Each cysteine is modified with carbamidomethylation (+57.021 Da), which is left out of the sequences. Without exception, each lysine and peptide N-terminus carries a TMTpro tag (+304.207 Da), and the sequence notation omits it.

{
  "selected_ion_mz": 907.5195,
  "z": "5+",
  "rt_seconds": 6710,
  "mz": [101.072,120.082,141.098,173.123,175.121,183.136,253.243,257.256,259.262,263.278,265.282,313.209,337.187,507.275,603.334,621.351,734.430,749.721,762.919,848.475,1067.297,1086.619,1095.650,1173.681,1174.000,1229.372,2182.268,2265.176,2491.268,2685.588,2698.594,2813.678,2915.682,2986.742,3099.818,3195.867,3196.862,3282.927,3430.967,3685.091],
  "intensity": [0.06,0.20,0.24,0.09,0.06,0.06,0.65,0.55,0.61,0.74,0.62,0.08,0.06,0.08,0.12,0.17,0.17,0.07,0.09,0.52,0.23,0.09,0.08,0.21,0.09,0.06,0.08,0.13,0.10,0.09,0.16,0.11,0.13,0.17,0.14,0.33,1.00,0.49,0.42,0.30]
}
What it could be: {"TQSLNPASFSPLATQAKPEKPSTLQRPQETVIR": "highly likely"}
PTMs: only the fixed ones | Formula: C182[13C]21H337N49[15N]6O60 | Calculated mass: 4532.5536 Da | Intensity explained: 34% | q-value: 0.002 | Observed mass: 4532.561 Da | Residues whose order the peaks leave open: T1-S3, P6-S8, F9-S10, T14-K20, P21-I32
Peak annotations:
y1 175.12
y13^2+ 762.92
y20 2915.68
y21 2986.74
y22 3099.82
y23 3196.86
y25 3430.97
y28^3+ 1229.37
b3 621.35
b4 734.43
b5 848.48
b3-H2O 603.33
Q immonium 101.07
F immonium 120.08

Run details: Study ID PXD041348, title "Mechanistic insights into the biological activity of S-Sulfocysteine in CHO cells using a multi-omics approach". The sample derives from Cricetulus griseus. The sample: run type: fraction series; strain: CHO-K1 GS; material: cells; extract: tryptic peptides, high pH reversed-phase fraction; fraction: fraction 4. Digestion of the proteins employed trypsin. The experiment used timsTOF Pro as its mass spectrometer.